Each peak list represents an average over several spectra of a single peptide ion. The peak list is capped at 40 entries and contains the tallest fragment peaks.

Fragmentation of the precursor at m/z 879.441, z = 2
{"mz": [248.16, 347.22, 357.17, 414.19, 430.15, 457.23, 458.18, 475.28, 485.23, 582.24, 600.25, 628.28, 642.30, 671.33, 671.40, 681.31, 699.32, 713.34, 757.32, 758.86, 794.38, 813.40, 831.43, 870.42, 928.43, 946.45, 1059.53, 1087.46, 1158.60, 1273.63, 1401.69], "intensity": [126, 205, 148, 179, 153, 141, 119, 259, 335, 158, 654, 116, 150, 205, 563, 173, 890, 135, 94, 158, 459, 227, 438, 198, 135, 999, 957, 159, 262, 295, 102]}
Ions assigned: y2 248.16; y3 347.22; b4 357.17; b5 414.19; a6 457.23; y4 475.28; b6 485.23; b7-H2O 582.24; b7 600.25; a8 671.33; y6 671.40; b8-H2O 681.31; b8 699.32; y14(2+) 758.86; y15(2+) 794.38; y7 831.43; parent-H2O(2+) 870.42; y8-H2O 928.43; y8 946.45; y9 1059.53; b11 1087.46; y10 1158.60; y11 1273.63; y13 1401.69
Call: AVADGADVIDC(cam)PVQVTK - 0.99
Modified residues: carbamidomethylation on C11
Matched intensity: 89%
Backbone bonds with an ion: 13 of 16
Residues whose order the peaks leave open: A1-V2, P12-V13, T16-K17

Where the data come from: Sampled organism(s): Zea mays. Peptide fragmentation: CID.